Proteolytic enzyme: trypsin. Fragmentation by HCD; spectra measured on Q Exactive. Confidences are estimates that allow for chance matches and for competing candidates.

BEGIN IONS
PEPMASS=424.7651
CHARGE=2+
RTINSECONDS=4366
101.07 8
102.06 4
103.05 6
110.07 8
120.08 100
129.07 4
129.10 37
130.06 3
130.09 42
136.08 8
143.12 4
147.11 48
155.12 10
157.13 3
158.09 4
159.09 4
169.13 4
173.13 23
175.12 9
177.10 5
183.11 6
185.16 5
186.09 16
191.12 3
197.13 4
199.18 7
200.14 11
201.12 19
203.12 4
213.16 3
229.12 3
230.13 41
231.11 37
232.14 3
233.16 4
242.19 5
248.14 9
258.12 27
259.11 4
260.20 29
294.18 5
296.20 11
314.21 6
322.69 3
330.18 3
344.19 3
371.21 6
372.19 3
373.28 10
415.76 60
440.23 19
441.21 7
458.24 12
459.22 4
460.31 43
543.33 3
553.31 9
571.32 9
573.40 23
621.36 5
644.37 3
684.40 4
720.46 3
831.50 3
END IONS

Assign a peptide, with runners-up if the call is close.
1) QFLSLLK - 0.99

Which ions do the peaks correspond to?
a1 = 101.07 | immonium F = 120.08 | y1-H2O = 129.10 | y1-NH3 = 130.09 | y1 = 147.11 | int(LS-CO) = 173.13 | int(LS-H2O) = 183.11 | int(LS) = 201.12 | y2-H2O = 242.19 | a2 = 248.14 | b2-H2O = 258.12 | b2-NH3 = 259.11 | y2 = 260.20 | int(LSL-H2O) = 296.20 | int(LSL) = 314.21 | b3-H2O = 371.21 | b3-NH3 = 372.19 | y3 = 373.28 | precursor-H2O²⁺ = 415.76 | b4-H2O = 458.24 | b4-NH3 = 459.22 | y4 = 460.31 | b5-H2O = 571.32 | y5 = 573.40 | b6-H2O = 684.40 | y6 = 720.46

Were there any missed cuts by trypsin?
No missed cleavages.